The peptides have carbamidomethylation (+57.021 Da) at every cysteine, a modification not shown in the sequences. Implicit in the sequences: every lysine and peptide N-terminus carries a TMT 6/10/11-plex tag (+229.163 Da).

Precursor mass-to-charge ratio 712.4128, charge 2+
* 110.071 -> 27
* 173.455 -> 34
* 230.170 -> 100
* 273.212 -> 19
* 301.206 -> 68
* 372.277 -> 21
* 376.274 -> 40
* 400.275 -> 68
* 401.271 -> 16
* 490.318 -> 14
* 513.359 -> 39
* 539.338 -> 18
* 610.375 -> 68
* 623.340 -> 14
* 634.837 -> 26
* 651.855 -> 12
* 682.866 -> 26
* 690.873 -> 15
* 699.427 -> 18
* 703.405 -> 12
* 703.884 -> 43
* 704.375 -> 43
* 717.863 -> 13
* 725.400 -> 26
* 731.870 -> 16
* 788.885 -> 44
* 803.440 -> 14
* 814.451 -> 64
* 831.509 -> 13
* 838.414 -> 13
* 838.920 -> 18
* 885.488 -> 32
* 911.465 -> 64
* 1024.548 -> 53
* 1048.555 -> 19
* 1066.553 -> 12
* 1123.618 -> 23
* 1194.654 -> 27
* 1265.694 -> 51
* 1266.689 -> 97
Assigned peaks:
whole tag 230.170
y3 610.375
b1 301.206
b2 400.275
y6 911.465
b6 814.451
y7 1024.548
y1 376.274
b3 513.359
b7 885.488
y4 725.400
y8 1123.618
a2 372.277
b8 1048.555
a1 273.212
b5 699.427
y2 539.338
precursor-H2O²⁺ 703.405
Proposed peptide: AVLGEDAYK, probability 0.99
PTMs: only the fixed ones | Precursor mass error: -1.0 ppm | Share of listed intensity explained: 56% | Backbone bonds with an ion: 7 of 8 | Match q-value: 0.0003 | Residues whose order the peaks leave open: G4-E5

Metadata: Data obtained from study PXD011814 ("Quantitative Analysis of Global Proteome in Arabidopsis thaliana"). Species sampled: Arabidopsis thaliana. Proteolytic enzyme: trypsin. The instrument was Q Exactive, and the fragmentation method was HCD.